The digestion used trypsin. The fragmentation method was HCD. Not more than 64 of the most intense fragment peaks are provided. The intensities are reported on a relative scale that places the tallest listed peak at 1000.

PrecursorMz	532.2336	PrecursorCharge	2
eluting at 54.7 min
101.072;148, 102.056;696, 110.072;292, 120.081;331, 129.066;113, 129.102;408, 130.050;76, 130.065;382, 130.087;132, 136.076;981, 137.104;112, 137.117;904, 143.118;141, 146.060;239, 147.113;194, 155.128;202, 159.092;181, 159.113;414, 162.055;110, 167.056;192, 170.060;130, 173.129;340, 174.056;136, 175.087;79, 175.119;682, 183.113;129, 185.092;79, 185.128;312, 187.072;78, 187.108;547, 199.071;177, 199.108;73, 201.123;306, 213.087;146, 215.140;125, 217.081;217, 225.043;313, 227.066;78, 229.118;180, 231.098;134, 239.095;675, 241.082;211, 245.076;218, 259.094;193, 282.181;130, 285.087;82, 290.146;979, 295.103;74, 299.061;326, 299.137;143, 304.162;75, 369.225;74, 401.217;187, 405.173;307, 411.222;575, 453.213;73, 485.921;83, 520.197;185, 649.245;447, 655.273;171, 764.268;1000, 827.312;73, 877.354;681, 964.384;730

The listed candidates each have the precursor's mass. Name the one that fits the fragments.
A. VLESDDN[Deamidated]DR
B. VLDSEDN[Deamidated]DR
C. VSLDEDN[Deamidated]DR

C, which is VSLDEDN[Deamidated]DR. The b and y ions that match come to 5 for A, 6 for B and 9 for C.

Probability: 99%
Marked peaks:
102.06  imm. E
159.11  a2
175.12  y1
187.11  b2
282.18  b3-H2O
290.15  y2
405.17  y3
520.20  y4
649.25  y5
764.27  y6
877.35  y7
964.38  y8